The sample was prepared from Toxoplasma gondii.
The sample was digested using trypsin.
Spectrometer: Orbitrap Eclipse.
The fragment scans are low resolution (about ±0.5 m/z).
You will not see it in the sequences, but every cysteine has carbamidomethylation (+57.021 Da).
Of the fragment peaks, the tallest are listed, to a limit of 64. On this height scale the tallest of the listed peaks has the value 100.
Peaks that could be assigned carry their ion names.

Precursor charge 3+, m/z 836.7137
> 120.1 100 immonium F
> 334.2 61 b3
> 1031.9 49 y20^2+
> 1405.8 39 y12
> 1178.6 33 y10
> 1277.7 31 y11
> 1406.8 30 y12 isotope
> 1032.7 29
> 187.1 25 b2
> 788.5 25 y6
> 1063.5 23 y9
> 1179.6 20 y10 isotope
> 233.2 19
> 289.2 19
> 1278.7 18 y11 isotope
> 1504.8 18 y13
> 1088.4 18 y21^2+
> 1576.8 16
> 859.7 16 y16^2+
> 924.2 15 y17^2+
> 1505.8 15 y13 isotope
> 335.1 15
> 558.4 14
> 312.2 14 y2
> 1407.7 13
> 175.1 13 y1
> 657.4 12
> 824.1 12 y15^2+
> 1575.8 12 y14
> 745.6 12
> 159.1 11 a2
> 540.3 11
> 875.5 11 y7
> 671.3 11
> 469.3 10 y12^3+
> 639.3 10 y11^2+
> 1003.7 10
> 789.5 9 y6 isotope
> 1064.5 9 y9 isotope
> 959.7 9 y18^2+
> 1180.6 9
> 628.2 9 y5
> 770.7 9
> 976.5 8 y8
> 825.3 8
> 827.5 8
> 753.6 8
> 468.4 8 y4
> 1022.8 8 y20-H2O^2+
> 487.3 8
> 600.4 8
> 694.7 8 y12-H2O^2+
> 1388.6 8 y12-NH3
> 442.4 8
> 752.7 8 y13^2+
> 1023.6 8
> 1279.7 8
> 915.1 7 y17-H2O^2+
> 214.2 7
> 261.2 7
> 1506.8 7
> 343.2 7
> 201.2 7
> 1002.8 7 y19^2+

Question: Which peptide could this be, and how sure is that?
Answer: {"DAFIGSAEAAAVQVDSTSCCGVHR": "99%"}

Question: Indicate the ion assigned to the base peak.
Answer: At m/z 120.1: immonium F, corresponding to the immonium ion of phenylalanine.

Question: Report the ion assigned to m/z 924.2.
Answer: m/z 924.2 is y17^2+: the last 17 residues (EAAAVQVDSTSCCGVHR), charge 2+.

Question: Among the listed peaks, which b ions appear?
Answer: b2 and b3.

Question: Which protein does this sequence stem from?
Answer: NUP210 Ig-like domain-containing protein (TGME49_297745, S8GJZ6), residues 1465 to 1488.